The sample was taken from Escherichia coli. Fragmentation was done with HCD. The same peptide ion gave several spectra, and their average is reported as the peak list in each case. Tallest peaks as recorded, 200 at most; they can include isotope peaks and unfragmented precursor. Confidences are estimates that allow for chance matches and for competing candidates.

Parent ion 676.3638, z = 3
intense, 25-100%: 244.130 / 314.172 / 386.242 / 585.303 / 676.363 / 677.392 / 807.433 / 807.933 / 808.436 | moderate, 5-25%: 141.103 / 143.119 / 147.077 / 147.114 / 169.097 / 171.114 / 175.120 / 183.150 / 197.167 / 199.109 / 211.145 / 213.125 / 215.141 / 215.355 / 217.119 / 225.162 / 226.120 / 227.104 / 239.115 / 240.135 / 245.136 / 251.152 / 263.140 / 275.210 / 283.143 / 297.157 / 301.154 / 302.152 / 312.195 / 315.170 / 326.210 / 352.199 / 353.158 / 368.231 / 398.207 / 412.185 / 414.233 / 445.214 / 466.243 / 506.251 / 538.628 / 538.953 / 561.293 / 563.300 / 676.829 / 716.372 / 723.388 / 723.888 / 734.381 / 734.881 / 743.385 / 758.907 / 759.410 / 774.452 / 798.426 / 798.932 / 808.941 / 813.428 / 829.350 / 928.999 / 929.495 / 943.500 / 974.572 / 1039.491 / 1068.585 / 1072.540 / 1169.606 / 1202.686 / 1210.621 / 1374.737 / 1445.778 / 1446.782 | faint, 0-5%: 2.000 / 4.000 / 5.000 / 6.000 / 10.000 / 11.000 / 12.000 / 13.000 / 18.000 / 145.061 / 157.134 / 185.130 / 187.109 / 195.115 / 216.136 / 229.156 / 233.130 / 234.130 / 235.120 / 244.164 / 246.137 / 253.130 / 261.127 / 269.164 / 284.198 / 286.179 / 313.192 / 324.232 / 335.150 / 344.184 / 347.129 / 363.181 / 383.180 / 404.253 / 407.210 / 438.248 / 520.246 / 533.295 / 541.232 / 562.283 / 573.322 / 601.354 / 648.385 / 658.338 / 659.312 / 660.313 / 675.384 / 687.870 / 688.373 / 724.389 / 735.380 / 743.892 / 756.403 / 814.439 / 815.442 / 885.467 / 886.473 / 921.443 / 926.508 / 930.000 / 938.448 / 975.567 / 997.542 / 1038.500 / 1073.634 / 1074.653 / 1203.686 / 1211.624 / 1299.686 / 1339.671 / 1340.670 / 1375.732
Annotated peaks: a(2) = 143.119; y(1) = 147.114; b(2) = 171.114; SGV-H2O internal = 226.120; b(3)-H2O = 240.135; SGV internal = 244.130; SGV internal M+1 = 245.136; SGV internal M+2 = 246.137; y(2) = 275.210; b(4)-H2O = 297.157; b(4) = 315.170; y(3)-H2O = 386.242; y(3) = 404.253; PAAGD internal = 412.185; b(5) = 414.233; PAAGDE internal = 541.232; precursor+++ = 676.363; y(12)++ = 687.870; y(12)++ M+1 = 688.373; y(13)++ = 723.388; y(13)++ M+1 = 723.888; y(13)++ M+2 = 724.389; y(14)++ = 758.907; y(14)++ M+1 = 759.410; y(6) = 774.452; y(15)-H2O++ = 798.426; y(15)-H2O++ M+1 = 798.932; y(15)++ = 807.433; y(15)++ M+1 = 807.933; y(15)++ M+2 = 808.436; y(15)++ M+3 = 808.941; y(17)++ = 885.467; y(18)++ = 928.999; y(18)++ M+1 = 929.495; y(18)++ M+2 = 930.000; y(8) = 974.572; y(8) M+1 = 975.567; y(9) = 1073.634; y(9) M+1 = 1074.653; y(10) = 1202.686; y(10) M+1 = 1203.686; y(11)-H2O = 1299.686; y(12) = 1374.737; y(12) M+1 = 1375.732; y(13) = 1445.778; y(13) M+1 = 1446.782
Interpretation: GLSGVPAAGDEVTVVRDEKK, high
Modified residues: none
Chemical formula: C86H147N25O31
Calculated mass: 2026.0695 Da
Species: Escherichia coli
Order taken from the database: G1-L2, G9-D10, T13-V14, V15-D17